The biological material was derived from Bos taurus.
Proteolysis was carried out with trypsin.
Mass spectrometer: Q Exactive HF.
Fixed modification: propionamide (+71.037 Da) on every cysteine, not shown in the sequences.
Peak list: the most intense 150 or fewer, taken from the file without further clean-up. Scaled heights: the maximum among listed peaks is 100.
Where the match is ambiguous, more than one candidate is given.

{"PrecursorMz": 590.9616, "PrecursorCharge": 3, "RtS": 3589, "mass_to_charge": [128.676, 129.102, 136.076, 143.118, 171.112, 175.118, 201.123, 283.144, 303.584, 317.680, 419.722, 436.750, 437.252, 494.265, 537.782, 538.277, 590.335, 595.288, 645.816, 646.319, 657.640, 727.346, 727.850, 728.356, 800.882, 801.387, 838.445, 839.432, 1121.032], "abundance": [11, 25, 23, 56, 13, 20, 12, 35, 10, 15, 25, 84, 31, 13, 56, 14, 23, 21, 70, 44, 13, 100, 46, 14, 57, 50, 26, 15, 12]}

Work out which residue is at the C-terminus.
R, arginine.

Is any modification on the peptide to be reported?
Yes, specifically deamidation on N8.

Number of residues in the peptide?
15 residues in total.

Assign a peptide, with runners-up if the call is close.
* GLFYTDSN[Deamidated]GREILER | 99%

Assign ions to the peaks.
136.076 immonium Y, 143.118 a2, 171.112 b2, 175.118 y1, 436.750 y7++, 437.252 y7++ 13C, 494.265 y8++, 537.782 y9++, 595.288 y10++, 645.816 y11++, 646.319 y11++ 13C, 727.346 y12++, 727.850 y12++ 13C, 728.356 y12++ 13C2, 800.882 y13++, 801.387 y13++ 13C

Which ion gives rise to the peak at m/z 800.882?
m/z 800.882 is identified as y13++, representing the last 13 residues (FYTDSNGREILER), charge 2+.

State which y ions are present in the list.
y1, y7, y8, y9, y10, y11, y12 and y13.

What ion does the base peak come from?
m/z 727.346 is assigned as y12++, that is, the last 12 residues (YTDSNGREILER), charge 2+.